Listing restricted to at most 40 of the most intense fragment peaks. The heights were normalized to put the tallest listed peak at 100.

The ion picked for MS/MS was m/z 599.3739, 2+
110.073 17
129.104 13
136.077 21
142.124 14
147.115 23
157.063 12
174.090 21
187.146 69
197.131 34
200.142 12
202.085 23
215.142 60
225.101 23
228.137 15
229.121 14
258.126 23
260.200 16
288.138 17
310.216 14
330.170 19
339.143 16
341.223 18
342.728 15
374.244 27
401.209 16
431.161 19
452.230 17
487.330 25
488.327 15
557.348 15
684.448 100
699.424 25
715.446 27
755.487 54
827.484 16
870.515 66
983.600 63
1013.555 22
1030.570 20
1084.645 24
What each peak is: 684.448 = y6, 187.146 = a2, 870.515 = y8, 983.600 = y9, 215.142 = b2, 755.487 = y7, 197.131 = b2-H2O, 1084.645 = y10, 330.170 = int TLD, 401.209 = int TLDA, 342.728 = y6++, 488.327 = y4, 229.121 = int LD, 310.216 = b3-H2O
Assignment: ITLDAPVVLTR
Confidence: firm
Modified residues: none
Elemental formula: C54H96N14O16
Explained intensity: 53%
Backbone bonds with an ion: 6 of 10
Source protein: Similar to glutathione reductase (C122C_1050, A0ABM9V4M6)
Protein's organism: Leuconostoc gasicomitatum
Stretches of unproven order: P6-V7, V8-R11

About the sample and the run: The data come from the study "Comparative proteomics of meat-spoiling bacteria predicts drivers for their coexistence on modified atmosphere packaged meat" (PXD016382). Digest: trypsin. MS instrument: Q Exactive HF-X | fragmentation: HCD.